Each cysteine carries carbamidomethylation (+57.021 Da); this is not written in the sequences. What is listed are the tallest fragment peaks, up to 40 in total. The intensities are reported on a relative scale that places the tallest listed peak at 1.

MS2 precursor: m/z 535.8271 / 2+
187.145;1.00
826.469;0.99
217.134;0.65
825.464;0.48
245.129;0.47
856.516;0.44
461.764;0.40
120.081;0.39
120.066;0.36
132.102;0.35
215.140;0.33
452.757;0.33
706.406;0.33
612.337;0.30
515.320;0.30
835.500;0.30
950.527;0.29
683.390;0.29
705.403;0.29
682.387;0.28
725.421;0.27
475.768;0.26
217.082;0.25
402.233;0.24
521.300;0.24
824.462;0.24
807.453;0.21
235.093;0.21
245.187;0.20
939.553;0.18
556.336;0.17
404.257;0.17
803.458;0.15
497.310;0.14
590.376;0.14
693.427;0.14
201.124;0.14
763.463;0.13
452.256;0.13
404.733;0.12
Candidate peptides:
1) TLTKAPVDLL (90%)
Elemental formula: C49H87N11O15
Precursor mass error: +1.2 ppm
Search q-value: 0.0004
Source protein: Complement C4-A (C4A, P0C0L4)
Location: 1201-1210
Organism: Homo sapiens
Peak labels:
| m/z | ion |
|---|---|
| 132.102 | y1 |
| 187.145 | a2 |
| 215.140 | b2 |
| 245.187 | y2 |
| 404.733 | b8-18^2 |
| 461.764 | b9-17^2 |
| 497.310 | b5-18 |
| 515.320 | b5 |
| 556.336 | y5 |
| 693.427 | b7-18 |
| 826.469 | b8 |
| 856.516 | y8 |
| 939.553 | b9 |

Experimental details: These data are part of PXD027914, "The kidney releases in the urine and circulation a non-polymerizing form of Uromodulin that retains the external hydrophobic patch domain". organism=Homo sapiens. Proteins were digested with chymotrypsin. Frag. method: HCD.